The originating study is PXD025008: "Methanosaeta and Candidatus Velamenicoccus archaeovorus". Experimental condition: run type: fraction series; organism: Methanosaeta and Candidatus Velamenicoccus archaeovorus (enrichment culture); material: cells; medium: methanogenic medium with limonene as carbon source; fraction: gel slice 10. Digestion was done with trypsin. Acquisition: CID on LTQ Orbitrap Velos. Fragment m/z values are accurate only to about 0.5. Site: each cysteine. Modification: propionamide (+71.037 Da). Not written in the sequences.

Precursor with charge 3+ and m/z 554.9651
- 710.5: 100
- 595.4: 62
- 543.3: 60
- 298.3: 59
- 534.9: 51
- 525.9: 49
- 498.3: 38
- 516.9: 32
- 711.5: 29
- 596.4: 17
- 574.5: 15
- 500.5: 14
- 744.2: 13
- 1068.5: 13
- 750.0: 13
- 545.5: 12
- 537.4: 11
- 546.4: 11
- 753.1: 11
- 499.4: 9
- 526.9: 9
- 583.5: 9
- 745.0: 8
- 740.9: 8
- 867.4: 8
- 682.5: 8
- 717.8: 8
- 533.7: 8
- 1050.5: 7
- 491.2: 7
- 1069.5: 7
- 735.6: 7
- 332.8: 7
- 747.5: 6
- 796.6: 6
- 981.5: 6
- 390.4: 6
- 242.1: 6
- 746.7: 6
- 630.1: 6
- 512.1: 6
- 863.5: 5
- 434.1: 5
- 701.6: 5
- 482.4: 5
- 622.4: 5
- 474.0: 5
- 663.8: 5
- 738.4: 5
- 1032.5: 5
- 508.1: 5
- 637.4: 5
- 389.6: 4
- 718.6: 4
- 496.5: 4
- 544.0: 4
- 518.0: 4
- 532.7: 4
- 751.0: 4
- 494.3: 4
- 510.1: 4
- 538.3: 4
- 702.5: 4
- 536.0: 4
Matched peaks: [(498.3, "y4"), (595.4, "y5 +P"), (298.3, "y5²⁺"), (682.5, "y6 +S"), (753.1, "y13²⁺"), (637.4, "b6"), (738.4, "b7 +T"), (867.4, "b8 +E"), (981.5, "b9 +N"), (491.2, "b9²⁺"), (1068.5, "b10 +S"), (534.9, "b10²⁺"), (583.5, "b11²⁺ +P"), (1050.5, "b10-H2O"), (525.9, "b10-H2O²⁺"), (574.5, "b11-H2O²⁺"), (499.4, "y4 iso1"), (596.4, "y5 iso1"), (1069.5, "b10 iso1")]
Call: ASDLHLTENSPPILR
Certainty: 99%
Formula: C72H119N21O24 | Mass error: -0.1 ppm | Matched intensity: 44% | Bonds covered: 7 of 14 | Measured neutral mass: 1661.873 Da